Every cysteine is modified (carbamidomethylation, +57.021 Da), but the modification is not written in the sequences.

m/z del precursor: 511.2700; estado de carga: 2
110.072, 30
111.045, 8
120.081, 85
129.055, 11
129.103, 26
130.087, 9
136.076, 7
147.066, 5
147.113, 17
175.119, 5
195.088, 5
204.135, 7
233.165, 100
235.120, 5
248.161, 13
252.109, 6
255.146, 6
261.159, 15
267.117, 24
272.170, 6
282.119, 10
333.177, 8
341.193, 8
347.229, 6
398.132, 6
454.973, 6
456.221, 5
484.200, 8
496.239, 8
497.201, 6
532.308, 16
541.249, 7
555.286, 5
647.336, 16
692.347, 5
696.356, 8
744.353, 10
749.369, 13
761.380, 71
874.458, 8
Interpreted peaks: 147.113 -> y1 +K, 248.161 -> y2 +T, 347.229 -> y3 +V, 532.308 -> y5 +NA, 647.336 -> y6 +N[Deamidated], 761.380 -> y7 +N, 874.458 -> y8 +I, 261.159 -> b2 +FI, 129.103 -> y1-H2O, 130.087 -> y1-NH3, 744.353 -> y7-NH3, 233.165 -> a2, 120.081 -> immonium F
Best hit: FINN[Deamidated]NAVTK (0.95)
Modifications: deamidation on N4
Elemental formula: C45H72N12O15
Calculated monoisotopic mass: 1020.5240 Da
Precursor error: +1.4 ppm
Intensity explained: 63%
Organism: Homo sapiens
Order not fixed by the main ion series: N5-A6

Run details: Species: Homo sapiens. Conditions of this sample: strain: HEK293T; material: cells; method: Q Exactive, data-dependent MS/MS. Digestion was done with trypsin. Fragmented by HCD.